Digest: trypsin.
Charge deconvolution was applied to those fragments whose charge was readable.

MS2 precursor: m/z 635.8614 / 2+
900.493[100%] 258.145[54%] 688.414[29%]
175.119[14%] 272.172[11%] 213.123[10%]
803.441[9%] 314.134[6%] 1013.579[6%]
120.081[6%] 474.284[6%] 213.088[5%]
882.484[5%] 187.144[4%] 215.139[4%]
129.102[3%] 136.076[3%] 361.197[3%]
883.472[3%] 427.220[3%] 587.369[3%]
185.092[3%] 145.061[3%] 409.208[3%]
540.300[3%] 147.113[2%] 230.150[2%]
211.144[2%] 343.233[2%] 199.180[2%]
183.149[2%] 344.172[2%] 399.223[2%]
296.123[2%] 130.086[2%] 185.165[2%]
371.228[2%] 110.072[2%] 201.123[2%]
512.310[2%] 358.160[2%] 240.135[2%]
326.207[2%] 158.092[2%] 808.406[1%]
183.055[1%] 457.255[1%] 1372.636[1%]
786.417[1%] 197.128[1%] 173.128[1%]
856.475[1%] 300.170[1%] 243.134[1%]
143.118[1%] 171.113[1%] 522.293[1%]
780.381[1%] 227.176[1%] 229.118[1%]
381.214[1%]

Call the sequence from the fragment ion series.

The precursor has m/z 635.8614 and charge 2+, which gives a neutral mass of 1269.708 Da.

y ladder (C-terminus first), start = water + proton (19.018):
y1 175.119: +156.101 = R
y2 361.197: +186.078 = W
y3 474.284: +113.087 = L/I
y4 587.369: +113.085 = L/I
y5 688.414: +101.045 = T
y6 803.441: +115.027 = D
y7 900.493: +97.052 = P
y8 1013.579: +113.086 = L/I
Difference between MH+ and the last y ion: 257.14 = a gap, perhaps E + K, or R + T

The b series is read from the N-terminus and starts from a proton (1.007):
b2 145.061: +144.054 = a gap, perhaps G + S
b3 258.145: +113.084 = L/I
b4 371.228: +113.083 = L/I

The steps fix [144.054]LLPDTLLWR, where a mass stands for residues that they leave open. Read L as L or I.

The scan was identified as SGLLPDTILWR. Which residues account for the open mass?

SG weighs 144.053, for the gap of 144.054.
The whole peptide comes to 1269.708 Da, against 1269.708 measured.

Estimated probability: 0.99
Fragment ions: internal GL-CO at 143.118, b2 at 145.061, y1-NH3 at 158.092, internal GL at 171.113, y1 at 175.119, internal LP-CO at 183.149, internal PD-CO at 185.092, internal TI-CO at 187.144, internal TI-H2O at 197.128, internal LL-CO at 199.180, internal LP at 211.144, internal PD at 213.088, internal TI at 215.139, internal LL at 227.176, a3 at 230.150, b3-H2O at 240.135, b3 at 258.145, internal PDT-H2O at 296.123, internal LW at 300.170, internal PDT at 314.134, a4 at 343.233, y2-NH3 at 344.172, y2 at 361.197, b4 at 371.228, internal LPDT at 427.220, y3-NH3 at 457.255, y3 at 474.284, internal PDTIL at 540.300, y4 at 587.369, y5 at 688.414, y6-NH3 at 786.417, y6 at 803.441, y7-H2O at 882.484, y7-NH3 at 883.472, y7 at 900.493, y8 at 1013.579